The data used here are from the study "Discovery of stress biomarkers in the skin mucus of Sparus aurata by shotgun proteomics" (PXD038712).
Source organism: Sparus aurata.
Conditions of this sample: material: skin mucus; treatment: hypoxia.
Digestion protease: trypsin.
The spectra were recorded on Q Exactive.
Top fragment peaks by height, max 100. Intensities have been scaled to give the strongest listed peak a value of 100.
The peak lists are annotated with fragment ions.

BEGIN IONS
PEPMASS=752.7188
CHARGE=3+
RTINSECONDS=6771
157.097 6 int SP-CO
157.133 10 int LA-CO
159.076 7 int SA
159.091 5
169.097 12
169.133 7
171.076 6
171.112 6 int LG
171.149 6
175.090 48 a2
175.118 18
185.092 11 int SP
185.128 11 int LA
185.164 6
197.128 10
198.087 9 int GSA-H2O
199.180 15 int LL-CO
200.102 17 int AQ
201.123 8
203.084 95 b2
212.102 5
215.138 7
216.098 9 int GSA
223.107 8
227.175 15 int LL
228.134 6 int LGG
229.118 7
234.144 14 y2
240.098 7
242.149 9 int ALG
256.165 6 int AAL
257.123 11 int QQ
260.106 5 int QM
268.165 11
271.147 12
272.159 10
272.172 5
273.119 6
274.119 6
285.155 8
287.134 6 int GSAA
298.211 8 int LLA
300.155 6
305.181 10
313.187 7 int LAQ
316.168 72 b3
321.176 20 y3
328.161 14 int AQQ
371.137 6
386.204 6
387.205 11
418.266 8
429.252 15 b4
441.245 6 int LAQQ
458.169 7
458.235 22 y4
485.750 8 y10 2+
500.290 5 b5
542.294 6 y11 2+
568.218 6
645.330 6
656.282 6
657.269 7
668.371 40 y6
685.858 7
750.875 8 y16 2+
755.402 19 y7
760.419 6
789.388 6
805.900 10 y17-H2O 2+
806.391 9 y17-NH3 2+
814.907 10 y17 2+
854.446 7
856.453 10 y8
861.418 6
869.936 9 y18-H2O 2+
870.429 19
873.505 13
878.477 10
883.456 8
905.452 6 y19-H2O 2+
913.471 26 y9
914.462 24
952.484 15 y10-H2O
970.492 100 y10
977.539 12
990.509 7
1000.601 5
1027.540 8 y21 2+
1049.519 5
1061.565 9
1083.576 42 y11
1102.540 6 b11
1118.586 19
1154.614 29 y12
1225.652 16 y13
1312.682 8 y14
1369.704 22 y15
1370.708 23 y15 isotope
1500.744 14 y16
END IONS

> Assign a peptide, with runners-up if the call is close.
AMLLAQQMGSAALGGTSPLHSSK - high

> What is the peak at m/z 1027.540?
The ion y21 2+ accounts for m/z 1027.540: the last 21 residues (LLAQQMGSAALGGTSPLHSSK), charge 2+.

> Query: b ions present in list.
b2, b3, b4, b5 and b11.

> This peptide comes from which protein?
BAR/IMD domain-containing adapter protein 2 (BAIAP2, A0A671Z0D5), residues 246 to 268.

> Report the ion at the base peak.
The peak at m/z 970.492 is assigned to y10, which represents the last 10 residues (GGTSPLHSSK), charge 1+.